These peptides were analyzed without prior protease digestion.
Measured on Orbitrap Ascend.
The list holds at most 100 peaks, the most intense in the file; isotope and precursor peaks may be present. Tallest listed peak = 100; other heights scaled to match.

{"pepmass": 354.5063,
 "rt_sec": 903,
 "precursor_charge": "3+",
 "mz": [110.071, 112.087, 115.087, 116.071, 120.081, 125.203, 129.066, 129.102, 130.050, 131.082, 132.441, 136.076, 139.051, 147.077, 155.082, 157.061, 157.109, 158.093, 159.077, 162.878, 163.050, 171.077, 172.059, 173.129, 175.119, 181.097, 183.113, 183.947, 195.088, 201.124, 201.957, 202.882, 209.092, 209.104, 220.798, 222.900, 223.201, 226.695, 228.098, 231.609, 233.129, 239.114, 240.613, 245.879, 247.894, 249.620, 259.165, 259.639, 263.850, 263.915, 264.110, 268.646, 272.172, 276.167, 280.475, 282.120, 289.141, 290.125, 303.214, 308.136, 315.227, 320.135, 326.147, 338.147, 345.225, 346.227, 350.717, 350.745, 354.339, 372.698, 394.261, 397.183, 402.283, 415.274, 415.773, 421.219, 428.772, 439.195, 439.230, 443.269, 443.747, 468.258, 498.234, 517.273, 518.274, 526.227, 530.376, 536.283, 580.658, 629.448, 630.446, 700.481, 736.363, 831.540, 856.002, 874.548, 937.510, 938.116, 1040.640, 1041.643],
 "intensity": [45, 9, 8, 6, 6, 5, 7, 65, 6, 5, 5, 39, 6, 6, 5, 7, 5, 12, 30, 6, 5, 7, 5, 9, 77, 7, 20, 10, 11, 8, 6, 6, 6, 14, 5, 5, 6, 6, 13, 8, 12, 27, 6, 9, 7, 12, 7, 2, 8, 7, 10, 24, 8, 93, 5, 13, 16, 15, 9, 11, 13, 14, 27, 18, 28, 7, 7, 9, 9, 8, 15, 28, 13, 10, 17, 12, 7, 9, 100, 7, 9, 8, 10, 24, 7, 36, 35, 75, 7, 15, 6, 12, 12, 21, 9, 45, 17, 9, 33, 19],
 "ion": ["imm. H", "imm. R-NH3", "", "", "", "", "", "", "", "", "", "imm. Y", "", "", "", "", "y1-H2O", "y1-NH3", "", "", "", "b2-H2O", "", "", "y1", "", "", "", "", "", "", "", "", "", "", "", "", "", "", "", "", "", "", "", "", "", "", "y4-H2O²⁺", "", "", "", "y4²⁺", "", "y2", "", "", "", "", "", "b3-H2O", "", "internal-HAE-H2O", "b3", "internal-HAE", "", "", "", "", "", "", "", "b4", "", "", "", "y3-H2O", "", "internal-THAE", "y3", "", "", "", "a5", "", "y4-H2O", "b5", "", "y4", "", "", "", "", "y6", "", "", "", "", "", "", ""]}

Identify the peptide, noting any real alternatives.
STHAEPYTR
Assignment confidence: near certain, 99%
Other contenders: -
Probably mixed in: DASSAVKVKR (3+), giving 303.214 y2, 402.283 y3, 530.376 y4, 629.448 y5, 700.481 y6, 874.548 y8